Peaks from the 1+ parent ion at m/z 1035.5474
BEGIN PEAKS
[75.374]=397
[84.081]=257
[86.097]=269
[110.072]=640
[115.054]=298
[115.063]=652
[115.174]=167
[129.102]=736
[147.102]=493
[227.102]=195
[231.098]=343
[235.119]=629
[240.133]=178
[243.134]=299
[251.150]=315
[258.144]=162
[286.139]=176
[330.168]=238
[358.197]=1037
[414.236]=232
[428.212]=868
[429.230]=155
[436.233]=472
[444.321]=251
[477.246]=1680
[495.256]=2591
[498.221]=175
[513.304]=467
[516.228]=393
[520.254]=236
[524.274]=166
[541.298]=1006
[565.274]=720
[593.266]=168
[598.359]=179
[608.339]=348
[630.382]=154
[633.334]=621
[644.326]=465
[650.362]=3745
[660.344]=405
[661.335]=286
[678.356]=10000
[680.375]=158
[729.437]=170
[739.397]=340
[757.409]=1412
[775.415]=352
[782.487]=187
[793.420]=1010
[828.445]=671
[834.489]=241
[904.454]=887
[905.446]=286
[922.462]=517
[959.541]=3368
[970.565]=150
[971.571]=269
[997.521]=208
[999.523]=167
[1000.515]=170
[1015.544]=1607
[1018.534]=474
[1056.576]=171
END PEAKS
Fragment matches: {"y3": 358.197, "y4": 495.256, "y5": 608.339, "y7": 793.420, "y8": 922.462, "b2": 243.134, "b4": 428.212, "b5": 541.298, "b6": 678.356, "b7": 775.415, "b8": 904.454, "y4-H2O": 477.246, "b5-NH3": 524.274, "b6-H2O": 660.344, "b6-NH3": 661.335, "a5": 513.304, "a6": 650.362, "internal PE": 227.102, "internal HP": 235.119, "internal IH": 251.150, "internal GQIH": 436.233, "imm. L/I": 86.097, "imm. H": 110.072}
Peptide: LEGQIHPEL (0.99)
Calculated mass: 1034.5397 Da; Mass error: +0.4 ppm; Bond coverage: 7 of 8; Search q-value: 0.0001; Measured neutral mass: 1034.540 Da; Stretches of unproven order: G3-Q4

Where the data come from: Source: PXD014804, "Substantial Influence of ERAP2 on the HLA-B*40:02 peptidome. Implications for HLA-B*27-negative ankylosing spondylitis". Organism(s): Homo sapiens. No enzymatic digestion preceded the measurement of these peptides. The instrument in this experiment was Q Exactive; ions were fragmented by HCD.